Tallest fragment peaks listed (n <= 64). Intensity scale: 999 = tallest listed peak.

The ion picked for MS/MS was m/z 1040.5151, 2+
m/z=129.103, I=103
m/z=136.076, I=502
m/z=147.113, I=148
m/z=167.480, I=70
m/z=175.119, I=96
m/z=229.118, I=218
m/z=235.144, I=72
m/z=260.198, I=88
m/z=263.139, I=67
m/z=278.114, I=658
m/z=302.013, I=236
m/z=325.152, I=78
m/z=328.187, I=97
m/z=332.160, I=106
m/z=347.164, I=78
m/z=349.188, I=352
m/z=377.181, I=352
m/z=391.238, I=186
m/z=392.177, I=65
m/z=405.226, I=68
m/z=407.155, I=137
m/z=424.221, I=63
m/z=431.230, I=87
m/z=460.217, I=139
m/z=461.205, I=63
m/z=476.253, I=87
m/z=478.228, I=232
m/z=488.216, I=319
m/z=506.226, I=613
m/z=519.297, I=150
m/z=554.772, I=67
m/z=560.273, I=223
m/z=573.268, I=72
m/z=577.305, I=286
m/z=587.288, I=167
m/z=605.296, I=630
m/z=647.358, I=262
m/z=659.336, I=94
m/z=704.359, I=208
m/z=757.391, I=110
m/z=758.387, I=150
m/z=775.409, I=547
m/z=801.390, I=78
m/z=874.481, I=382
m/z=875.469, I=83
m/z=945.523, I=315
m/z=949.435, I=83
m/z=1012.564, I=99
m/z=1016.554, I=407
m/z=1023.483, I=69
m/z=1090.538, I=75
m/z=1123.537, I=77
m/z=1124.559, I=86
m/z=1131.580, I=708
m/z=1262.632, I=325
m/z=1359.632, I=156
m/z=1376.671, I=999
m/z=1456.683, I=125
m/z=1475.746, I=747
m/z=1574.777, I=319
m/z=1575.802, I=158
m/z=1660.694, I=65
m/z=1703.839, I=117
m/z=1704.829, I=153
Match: GGYVEVVNMDAAVQQQMLK
Match confidence: confident
Modifications: none | Molecular formula: C89H146N24O29S2 | Calculated monoisotopic mass: 2079.0129 Da | Error: +1.3 ppm | Bonds covered: 16 of 18 | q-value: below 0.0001 | From protein: Alanine aminotransferase 1 (GPT, P24298) | Protein positions: 324-342
What each peak is:
* 129.103 = y1-H2O
* 136.076 = imm Y
* 147.113 = y1
* 229.118 = int(VE)
* 235.144 = int(YV-CO)
* 260.198 = y2
* 263.139 = int(YV)
* 278.114 = b3
* 328.187 = int(VEV)
* 349.188 = a4
* 377.181 = b4
* 391.238 = y3
* 478.228 = a5
* 488.216 = b5-H2O
* 506.226 = b5
* 519.297 = y4
* 587.288 = b6-H2O
* 605.296 = b6
* 647.358 = y5
* 704.359 = b7
* 758.387 = y6-NH3
* 775.409 = y6
* 801.390 = b8-NH3
* 874.481 = y7
* 945.523 = y8
* 949.435 = b9
* 1016.554 = y9
* 1131.580 = y10
* 1262.632 = y11
* 1359.632 = y12-NH3
* 1376.671 = y12
* 1475.746 = y13
* 1574.777 = y14
* 1703.839 = y15
* 1704.829 = y15 iso1

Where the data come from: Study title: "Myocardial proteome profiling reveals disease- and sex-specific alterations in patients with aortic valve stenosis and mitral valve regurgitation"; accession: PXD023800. Sample origin: Homo sapiens. Experimental condition: run type: pooled QC; method: Q Exactive HF-X, label-free data-dependent acquisition, unfractionated. Proteolysis was carried out with trypsin. Which fragmentation method? HCD.